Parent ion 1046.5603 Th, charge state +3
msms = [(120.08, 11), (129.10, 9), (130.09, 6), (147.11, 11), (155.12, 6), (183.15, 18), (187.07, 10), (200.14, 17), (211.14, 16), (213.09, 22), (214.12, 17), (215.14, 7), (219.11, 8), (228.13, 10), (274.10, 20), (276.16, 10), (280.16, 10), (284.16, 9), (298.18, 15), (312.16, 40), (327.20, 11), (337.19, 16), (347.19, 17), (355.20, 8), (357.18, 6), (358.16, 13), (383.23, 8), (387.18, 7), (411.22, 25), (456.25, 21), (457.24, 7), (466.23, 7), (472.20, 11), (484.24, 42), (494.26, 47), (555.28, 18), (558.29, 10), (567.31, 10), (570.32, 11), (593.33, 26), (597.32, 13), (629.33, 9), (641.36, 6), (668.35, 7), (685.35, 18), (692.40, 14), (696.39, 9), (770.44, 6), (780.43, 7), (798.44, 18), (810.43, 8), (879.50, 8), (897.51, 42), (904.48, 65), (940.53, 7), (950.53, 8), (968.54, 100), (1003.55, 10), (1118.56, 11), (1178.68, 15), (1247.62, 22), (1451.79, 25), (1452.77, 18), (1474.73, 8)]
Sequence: [+26.0157]-KGSGTIDIVAPLSGEIVNIEDVPDVVFAEK (confidence 80%)
Identified fragments: 147.11 is y1 +K | 276.16 is y2 +E | 347.19 is y3 +A | 494.26 is y4 +F | 593.33 is y5 +V | 692.40 is y6 +V | 904.48 is y8 +PD | 1003.55 is y9 +V | 1247.62 is y11 +ED | 155.12 is b1 +[+26.0157]-K | 457.24 is b5 | 570.32 is b6 +I | 685.35 is b7 +D | 798.44 is b8 +I | 897.51 is b9 +V | 968.54 is b10 +A | 1178.68 is b12 +PL | 129.10 is y1-H2O | 130.09 is y1-NH3 | 780.43 is b8-H2O | 879.50 is b9-H2O | 950.53 is b10-H2O | 770.44 is a8 | 183.15 is internal PL-CO | 187.07 is internal GE | 200.14 is internal NI-CO | 211.14 is internal PL | 213.09 is internal PD | 214.12 is internal VN | 215.14 is internal TI | 219.11 is internal FA | 228.13 is internal NI | 274.10 is internal SGE | 280.16 is internal PLS-H2O | 298.18 is internal PLS | 312.16 is internal DVP | 327.20 is internal IVN | 355.20 is internal PLSG | 357.18 is internal NIE | 358.16 is internal IED | 411.22 is internal VPDV | 456.25 is internal EIVN | 472.20 is internal NIED | 484.24 is internal PLSGE | 558.29 is internal PDVVF | 597.32 is internal PLSGEI | 629.33 is internal PDVVFA | 120.08 is imm(F)

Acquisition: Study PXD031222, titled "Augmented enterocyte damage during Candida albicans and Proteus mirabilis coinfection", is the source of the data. Species listed for the study: Candida albicans and Proteus mirabilis HI4320. Experimental condition: strain: HI4320; medium: KBM cell culture medium; treatment: none (unconditioned medium); time: 5 h. Proteolysis: trypsin. The peptides were measured on Q Exactive HF.